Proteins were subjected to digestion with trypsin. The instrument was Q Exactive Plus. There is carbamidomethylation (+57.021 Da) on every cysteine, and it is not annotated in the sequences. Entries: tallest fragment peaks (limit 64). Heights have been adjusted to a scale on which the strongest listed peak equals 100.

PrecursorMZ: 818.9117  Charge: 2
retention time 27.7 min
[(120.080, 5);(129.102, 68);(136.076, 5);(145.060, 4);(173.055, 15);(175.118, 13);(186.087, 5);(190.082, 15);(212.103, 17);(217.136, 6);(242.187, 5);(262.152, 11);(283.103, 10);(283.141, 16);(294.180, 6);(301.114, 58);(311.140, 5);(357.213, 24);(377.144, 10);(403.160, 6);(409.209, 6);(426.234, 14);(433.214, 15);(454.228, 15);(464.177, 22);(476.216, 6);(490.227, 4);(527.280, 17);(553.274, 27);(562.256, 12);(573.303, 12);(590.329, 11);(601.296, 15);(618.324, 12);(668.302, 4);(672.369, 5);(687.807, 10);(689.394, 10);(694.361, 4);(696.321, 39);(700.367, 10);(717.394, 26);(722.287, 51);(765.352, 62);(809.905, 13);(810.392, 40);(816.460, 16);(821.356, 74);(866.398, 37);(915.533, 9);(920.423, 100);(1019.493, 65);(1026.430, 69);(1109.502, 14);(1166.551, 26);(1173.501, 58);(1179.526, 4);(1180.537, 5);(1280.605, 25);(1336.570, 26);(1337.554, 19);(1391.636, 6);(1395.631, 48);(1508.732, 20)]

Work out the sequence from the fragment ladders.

A precursor at m/z 818.9117 with charge 2+ means a neutral mass of 1635.809 Da.

Reading from the C-terminal end, the y series starts at water plus a proton (19.018):
y1 175.118: +156.100 = R
y? 433.214: +258.096 = a mass that would fit E + E
y? 562.256: +129.042 = E
y? 722.287: +160.031 = C(+57.02)
y? 821.356: +99.069 = V
y? 920.423: +99.067 = V
y? 1019.493: +99.070 = V
y? 1166.551: +147.058 = F
y? 1280.605: +114.054 = N
y? 1395.631: +115.026 = D
MH+ minus the last y ion: 241.19 = possibly K + L/I (order not shown)

b series, read from the N-terminus, beginning at a proton (1.007):
b2 242.187: +241.180 = possibly K + L/I (order not shown)
b3 357.213: +115.026 = D
b5 618.324: +261.111 = possibly F + N (order not shown)
b6 717.394: +99.070 = V
b7 816.460: +99.066 = V
b8 915.533: +99.073 = V

Sequence with mass gaps: <241.180>DNFVVVCE<258.096>R.

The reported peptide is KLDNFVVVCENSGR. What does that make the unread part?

Gap 241.180 -> KL (241.179)
Gap 258.096 -> NSG (258.096)
Its calculated mass is 1635.804 Da, and the precursor gives 1635.809.

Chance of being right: 99%
Peak assignments:
- imm. F, 120.080
- internal SG, 145.060
- y1, 175.118
- b2, 242.187
- b3, 357.213
- internal DNF, 377.144
- y4, 433.214
- b4-NH3, 454.228
- internal DNFV, 476.216
- internal LDNF, 490.227
- y5, 562.256
- a5, 590.329
- b5-NH3, 601.296
- b5, 618.324
- a6, 689.394
- b6-NH3, 700.367
- b6, 717.394
- y6, 722.287
- parent-H2O(2+), 809.905
- parent-NH3(2+), 810.392
- b7, 816.460
- y7, 821.356
- b8, 915.533
- y8, 920.423
- y9, 1019.493
- y10, 1166.551
- y11, 1280.605
- y12, 1395.631